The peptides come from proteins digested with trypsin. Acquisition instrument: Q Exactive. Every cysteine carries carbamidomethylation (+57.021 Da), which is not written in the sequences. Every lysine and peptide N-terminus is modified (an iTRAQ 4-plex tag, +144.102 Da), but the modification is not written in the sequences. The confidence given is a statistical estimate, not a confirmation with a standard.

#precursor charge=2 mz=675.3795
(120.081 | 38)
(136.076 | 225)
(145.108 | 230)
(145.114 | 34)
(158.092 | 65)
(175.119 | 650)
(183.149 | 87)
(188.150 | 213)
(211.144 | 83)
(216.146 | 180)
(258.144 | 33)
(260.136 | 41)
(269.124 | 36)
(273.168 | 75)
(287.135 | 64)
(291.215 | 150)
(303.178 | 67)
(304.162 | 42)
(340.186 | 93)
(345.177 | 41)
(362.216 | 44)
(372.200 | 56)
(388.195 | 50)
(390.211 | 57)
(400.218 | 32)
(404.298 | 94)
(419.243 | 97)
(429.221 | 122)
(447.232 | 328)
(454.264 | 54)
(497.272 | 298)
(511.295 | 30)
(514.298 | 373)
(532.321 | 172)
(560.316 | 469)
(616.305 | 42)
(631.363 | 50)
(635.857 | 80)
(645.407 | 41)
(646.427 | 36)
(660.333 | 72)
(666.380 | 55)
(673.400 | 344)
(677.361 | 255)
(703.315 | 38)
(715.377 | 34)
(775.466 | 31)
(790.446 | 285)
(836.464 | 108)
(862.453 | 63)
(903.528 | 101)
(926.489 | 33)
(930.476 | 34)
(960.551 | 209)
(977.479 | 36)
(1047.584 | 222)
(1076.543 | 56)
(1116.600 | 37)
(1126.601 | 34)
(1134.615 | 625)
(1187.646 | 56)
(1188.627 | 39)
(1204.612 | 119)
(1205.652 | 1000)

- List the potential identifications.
  ASSGLLYPLER [0.99]

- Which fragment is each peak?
  175.12 is y1; 304.16 is y2; 514.30 is y4; 677.36 is y5; 790.45 is y6; 903.53 is y7; 960.55 is y8; 1047.58 is y9; 1134.62 is y10; 216.15 is b1; 303.18 is b2; 390.21 is b3; 447.23 is b4; 560.32 is b5; 673.40 is b6; 836.46 is b7; 158.09 is y1-NH3; 287.14 is y2-NH3; 400.22 is y3-NH3; 497.27 is y4-NH3; 660.33 is y5-NH3; 1116.60 is y10-H2O; 372.20 is b3-H2O; 429.22 is b4-H2O; 188.15 is a1; 362.22 is a3; 532.32 is a5; 645.41 is a6; 666.38 is precursor-H2O++; 183.15 is PL-CO internal; 211.14 is PL internal; 258.14 is SGL internal; 340.19 is PLE internal; 345.18 is SSGL internal; 136.08 is Y immonium; 145.11 is intact tag

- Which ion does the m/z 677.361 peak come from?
  For m/z 677.361, the assignment is y5: the last 5 residues (YPLER), charge 1+.